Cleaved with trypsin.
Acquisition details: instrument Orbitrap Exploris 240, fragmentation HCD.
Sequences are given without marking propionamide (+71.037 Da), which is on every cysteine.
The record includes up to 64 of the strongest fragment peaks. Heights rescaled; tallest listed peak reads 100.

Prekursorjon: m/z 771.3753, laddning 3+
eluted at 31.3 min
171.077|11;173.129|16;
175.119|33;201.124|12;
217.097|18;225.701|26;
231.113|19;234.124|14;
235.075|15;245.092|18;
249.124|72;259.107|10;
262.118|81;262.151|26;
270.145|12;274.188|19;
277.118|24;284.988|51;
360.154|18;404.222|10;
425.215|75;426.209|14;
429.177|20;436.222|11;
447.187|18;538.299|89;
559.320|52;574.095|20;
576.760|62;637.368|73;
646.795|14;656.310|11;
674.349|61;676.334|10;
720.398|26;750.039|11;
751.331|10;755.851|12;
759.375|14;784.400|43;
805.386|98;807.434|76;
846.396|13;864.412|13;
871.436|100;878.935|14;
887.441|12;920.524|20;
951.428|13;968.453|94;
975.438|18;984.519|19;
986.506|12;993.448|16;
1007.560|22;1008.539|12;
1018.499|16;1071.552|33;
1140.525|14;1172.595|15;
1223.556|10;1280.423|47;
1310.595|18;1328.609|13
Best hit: EFTSLGKDDFTSLSM[Oxidation]VLYSR
Probability correct: 0.99
Modifications: oxidation on M15 | Elemental formula: C102H158N24O35S | Calculated mass: 2311.1042 Da | Mass error: -0.1 ppm | Backbone bonds with an ion: 12 of 19 | Measured neutral mass: 2311.104 Da | Order not shown by the fragments: E1-F2, T3-D9
Peak annotations:
171.077|11 n/a;173.129|16 internal-SL-CO;
175.119|33 y1;201.124|12 internal-SL;
217.097|18 n/a;225.701|26 n/a;
231.113|19 n/a;234.124|14 n/a;
235.075|15 internal-SM[Oxidation];245.092|18 n/a;
249.124|72 a2;259.107|10 b2-H2O;
262.118|81 n/a;262.151|26 y2;
270.145|12 n/a;274.188|19 n/a;
277.118|24 b2;284.988|51 n/a;
360.154|18 b3-H2O;404.222|10 y7-CH4SO^2;
425.215|75 y3;426.209|14 n/a;
429.177|20 n/a;436.222|11 y7^2;
447.187|18 b4-H2O;538.299|89 y4;
559.320|52 n/a;574.095|20 n/a;
576.760|62 n/a;637.368|73 y5;
646.795|14 n/a;656.310|11 n/a;
674.349|61 n/a;676.334|10 n/a;
720.398|26 n/a;750.039|11 parent-CH4SO^3;
751.331|10 n/a;755.851|12 b14-H2O^2;
759.375|14 n/a;784.400|43 y6;
805.386|98 n/a;807.434|76 y7-CH4SO;
846.396|13 n/a;864.412|13 n/a;
871.436|100 y7;878.935|14 n/a;
887.441|12 n/a;920.524|20 y8-CH4SO;
951.428|13 n/a;968.453|94 n/a;
975.438|18 b9-H2O;984.519|19 y8;
986.506|12 y18-CH4SO^2;993.448|16 b9;
1007.560|22 n/a;1008.539|12 n/a;
1018.499|16 y18^2;1071.552|33 y9;
1140.525|14 b10;1172.595|15 y10;
1223.556|10 b11-H2O;1280.423|47 n/a;
1310.595|18 b12-H2O;1328.609|13 b12